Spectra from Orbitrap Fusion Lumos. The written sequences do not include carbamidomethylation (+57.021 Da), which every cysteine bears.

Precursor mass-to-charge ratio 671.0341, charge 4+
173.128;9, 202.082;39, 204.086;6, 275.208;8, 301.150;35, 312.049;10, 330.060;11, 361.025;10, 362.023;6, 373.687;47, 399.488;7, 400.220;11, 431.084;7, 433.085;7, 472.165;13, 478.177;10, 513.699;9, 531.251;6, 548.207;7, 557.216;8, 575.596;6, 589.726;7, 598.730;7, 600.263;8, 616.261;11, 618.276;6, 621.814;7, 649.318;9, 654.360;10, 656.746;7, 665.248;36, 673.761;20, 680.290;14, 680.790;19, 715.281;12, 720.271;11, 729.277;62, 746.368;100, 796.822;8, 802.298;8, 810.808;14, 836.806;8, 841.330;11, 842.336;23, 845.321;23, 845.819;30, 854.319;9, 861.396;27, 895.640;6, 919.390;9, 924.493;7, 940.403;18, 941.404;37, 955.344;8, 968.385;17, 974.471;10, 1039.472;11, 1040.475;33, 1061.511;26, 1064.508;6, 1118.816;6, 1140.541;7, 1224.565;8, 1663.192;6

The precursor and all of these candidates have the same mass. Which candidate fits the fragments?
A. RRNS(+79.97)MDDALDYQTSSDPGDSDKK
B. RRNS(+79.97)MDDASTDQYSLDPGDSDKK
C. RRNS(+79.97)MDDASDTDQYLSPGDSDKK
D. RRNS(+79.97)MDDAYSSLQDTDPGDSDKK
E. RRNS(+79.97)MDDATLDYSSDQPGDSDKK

RRNS(+79.97)MDDASTDQYSLDPGDSDKK, listed as B. Matched b and y ions stand at 10 for A, 19 for B, 11 for C, 10 for D and 9 for E.

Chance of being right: 0.98
Identified fragments:
| m/z | ion |
|---|---|
| 275.208 | y2 |
| 649.318 | y6 |
| 746.368 | y7 |
| 373.687 | y7++ |
| 861.396 | y8 |
| 974.471 | y9 |
| 1061.511 | y10 |
| 531.251 | y10++ |
| 1224.565 | y11 |
| 842.336 | y22+++ |
| 955.344 | b7 |
| 478.177 | b7++ |
| 513.699 | b8++ |
| 557.216 | b9++ |
| 665.248 | b11++ |
| 729.277 | b12++ |
| 810.808 | b13++ |
| 854.319 | b14++ |
| 968.385 | b16++ |
| 548.207 | b9-H2O++ |
| 598.730 | b10-H2O++ |
| 616.261 | b11-H3PO4++ |
| 680.290 | b12-H3PO4++ |
| 720.271 | b12-H2O++ |
| 802.298 | b13-NH3++ |
| 845.321 | b14-H2O++ |
| 845.819 | b14-NH3++ |
| 919.390 | b16-H3PO4++ |
| 472.165 | int(PGDSD) |
| 600.263 | int(PGDSDK) |
| 680.790 | b12-H3PO4++ isotope |